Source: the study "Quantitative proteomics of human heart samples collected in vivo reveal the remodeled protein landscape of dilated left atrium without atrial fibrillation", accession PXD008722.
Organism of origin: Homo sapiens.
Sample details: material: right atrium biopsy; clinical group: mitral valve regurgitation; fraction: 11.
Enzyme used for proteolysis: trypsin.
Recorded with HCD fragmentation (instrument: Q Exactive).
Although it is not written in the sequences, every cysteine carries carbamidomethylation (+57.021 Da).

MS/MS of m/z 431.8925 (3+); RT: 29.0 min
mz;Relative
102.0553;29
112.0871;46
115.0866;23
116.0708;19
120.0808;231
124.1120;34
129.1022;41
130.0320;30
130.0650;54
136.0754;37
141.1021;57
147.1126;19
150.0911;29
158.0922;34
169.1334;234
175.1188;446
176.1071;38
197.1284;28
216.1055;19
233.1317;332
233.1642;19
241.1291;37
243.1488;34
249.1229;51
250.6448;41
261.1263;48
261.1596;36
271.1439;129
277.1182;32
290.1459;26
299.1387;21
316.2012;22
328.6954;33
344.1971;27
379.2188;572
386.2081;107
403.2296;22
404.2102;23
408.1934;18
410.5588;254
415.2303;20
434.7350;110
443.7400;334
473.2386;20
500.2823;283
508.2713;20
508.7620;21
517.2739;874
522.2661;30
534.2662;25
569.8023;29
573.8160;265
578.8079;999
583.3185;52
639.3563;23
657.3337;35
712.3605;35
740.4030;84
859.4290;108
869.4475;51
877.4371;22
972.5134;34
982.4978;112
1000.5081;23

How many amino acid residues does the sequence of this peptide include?
Peptide length = 10 residues.

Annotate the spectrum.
[(175.1188, "y(1)"), (290.1459, "y(2)"), (403.2296, "y(3)"), (500.2823, "y(4)"), (250.6448, "y(4)^2+"), (328.6954, "y(5)^2+"), (379.2188, "y(6)^2+"), (443.7400, "y(7)^2+"), (517.2739, "y(8)^2+"), (573.8160, "y(9)^2+"), (261.1263, "b(2)"), (408.1934, "b(3)"), (158.0922, "y(1)-NH3"), (639.3563, "y(5)-NH3"), (740.4030, "y(6)-NH3"), (869.4475, "y(7)-NH3"), (434.7350, "y(7)-H2O^2+"), (508.2713, "y(8)-H2O^2+"), (508.7620, "y(8)-NH3^2+"), (197.1284, "b(2)-CH4SO"), (344.1971, "b(3)-CH4SO"), (473.2386, "b(4)-CH4SO"), (233.1317, "a(2)"), (410.5588, "precursor-CH4SO^3+"), (233.1642, "int(LF-CO)"), (249.1229, "int(FE-CO)"), (261.1596, "int(LF)"), (277.1182, "int(FE)"), (534.2662, "int(FETR)"), (102.0553, "imm. E"), (112.0871, "imm. R-NH3"), (120.0808, "imm. F")]

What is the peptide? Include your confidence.
M[Oxidation]LFETRPLDR
Certainty: firm
Also possible: n/a

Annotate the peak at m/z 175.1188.
That peak, m/z 175.1188, is y(1): the last residue (R), charge 1+.